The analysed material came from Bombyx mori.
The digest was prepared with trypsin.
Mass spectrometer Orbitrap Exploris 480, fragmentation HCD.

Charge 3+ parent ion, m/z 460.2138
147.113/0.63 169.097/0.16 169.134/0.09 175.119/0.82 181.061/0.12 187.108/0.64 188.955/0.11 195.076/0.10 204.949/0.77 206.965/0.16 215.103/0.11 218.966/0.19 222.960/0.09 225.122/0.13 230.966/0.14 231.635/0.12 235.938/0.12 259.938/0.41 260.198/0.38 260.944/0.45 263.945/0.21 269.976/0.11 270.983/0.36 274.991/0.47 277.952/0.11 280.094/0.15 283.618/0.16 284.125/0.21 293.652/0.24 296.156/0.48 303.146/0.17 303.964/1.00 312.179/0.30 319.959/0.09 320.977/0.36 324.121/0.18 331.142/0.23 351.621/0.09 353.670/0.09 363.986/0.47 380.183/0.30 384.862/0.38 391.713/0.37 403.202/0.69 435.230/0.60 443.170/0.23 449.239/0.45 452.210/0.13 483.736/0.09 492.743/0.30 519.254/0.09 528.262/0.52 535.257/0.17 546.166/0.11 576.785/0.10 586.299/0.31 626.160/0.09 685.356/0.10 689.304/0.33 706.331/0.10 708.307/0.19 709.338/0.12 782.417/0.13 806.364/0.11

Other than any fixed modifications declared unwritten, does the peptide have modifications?
Yes. Mods: cyclisation to pyroglutamate on the N-terminus.

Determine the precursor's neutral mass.
Evaluating 3 × (m/z − 1.00728) gives 1377.620 Da.

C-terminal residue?
R = arginine.

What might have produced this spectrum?
(-17.03)-QDPADSPVHHHR (secure)

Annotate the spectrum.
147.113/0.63[unknown] 169.097/0.16[unknown] 169.134/0.09[unknown] 175.119/0.82[y1] 181.061/0.12[unknown] 187.108/0.64[unknown] 188.955/0.11[unknown] 195.076/0.10[unknown] 204.949/0.77[unknown] 206.965/0.16[unknown] 215.103/0.11[unknown] 218.966/0.19[unknown] 222.960/0.09[unknown] 225.122/0.13[y3++] 230.966/0.14[unknown] 231.635/0.12[unknown] 235.938/0.12[unknown] 259.938/0.41[unknown] 260.198/0.38[unknown] 260.944/0.45[unknown] 263.945/0.21[unknown] 269.976/0.11[unknown] 270.983/0.36[unknown] 274.991/0.47[unknown] 277.952/0.11[unknown] 280.094/0.15[unknown] 283.618/0.16[unknown] 284.125/0.21[int. DPA] 293.652/0.24[y4++] 296.156/0.48[unknown] 303.146/0.17[unknown] 303.964/1.00[unknown] 312.179/0.30[y2] 319.959/0.09[unknown] 320.977/0.36[unknown] 324.121/0.18[b3] 331.142/0.23[unknown] 351.621/0.09[unknown] 353.670/0.09[unknown] 363.986/0.47[unknown] 380.183/0.30[unknown] 384.862/0.38[y10+++] 391.713/0.37[y6++] 403.202/0.69[unknown] 435.230/0.60[y7++] 443.170/0.23[unknown] 449.239/0.45[y3] 452.210/0.13[unknown] 483.736/0.09[y8-H2O++] 492.743/0.30[y8++] 519.254/0.09[y9-H2O++] 528.262/0.52[y9++] 535.257/0.17[unknown] 546.166/0.11[unknown] 576.785/0.10[y10++] 586.299/0.31[y4] 626.160/0.09[unknown] 685.356/0.10[unknown] 689.304/0.33[unknown] 706.331/0.10[unknown] 708.307/0.19[unknown] 709.338/0.12[unknown] 782.417/0.13[y6] 806.364/0.11[unknown]